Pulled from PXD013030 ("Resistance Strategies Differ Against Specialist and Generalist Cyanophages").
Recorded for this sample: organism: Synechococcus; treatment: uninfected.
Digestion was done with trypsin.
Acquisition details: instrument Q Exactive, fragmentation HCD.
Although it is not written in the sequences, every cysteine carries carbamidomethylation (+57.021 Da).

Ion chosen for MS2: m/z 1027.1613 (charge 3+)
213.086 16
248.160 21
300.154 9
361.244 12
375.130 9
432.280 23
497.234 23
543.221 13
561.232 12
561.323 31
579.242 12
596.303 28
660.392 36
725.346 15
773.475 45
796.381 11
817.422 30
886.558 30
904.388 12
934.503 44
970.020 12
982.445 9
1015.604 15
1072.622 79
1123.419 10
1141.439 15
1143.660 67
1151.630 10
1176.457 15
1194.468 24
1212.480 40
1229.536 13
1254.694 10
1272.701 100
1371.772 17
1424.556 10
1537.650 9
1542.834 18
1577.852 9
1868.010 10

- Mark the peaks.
  y2 at 248.160, y3 at 361.244, y4 at 432.280, y5 at 561.323, y6 at 660.392, y7 at 773.475, y8 at 886.558, y9 at 1015.604, y10 at 1072.622, y11 at 1143.660, y12 at 1272.701, y13 at 1371.772, y15 at 1542.834, y18 at 1868.010, y18^2 at 934.503, y19^2 at 970.020, b6 at 579.242, b12 at 1141.439, b13 at 1212.480, b15 at 1424.556, b16 at 1537.650, y12-H2O at 1254.694, b4-H2O at 375.130, b6-H2O at 561.232, b13-H2O at 1194.468, int. PD at 213.086, int. VEA at 300.154, int. PDLGN at 497.234, int. PDLGNV at 596.303

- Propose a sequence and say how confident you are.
  GM[+15.9949]STSVGDEGGFAPDLGNVEAGEILVEAITK
Chance of being right: 99%

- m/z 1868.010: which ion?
  Assignment for m/z 1868.010: y18, i.e. the last 18 residues (PDLGNVEAGEILVEAITK), charge 1+.

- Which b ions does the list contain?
  b6, b12, b13, b15 and b16.

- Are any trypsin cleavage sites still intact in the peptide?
  Zero missed sites.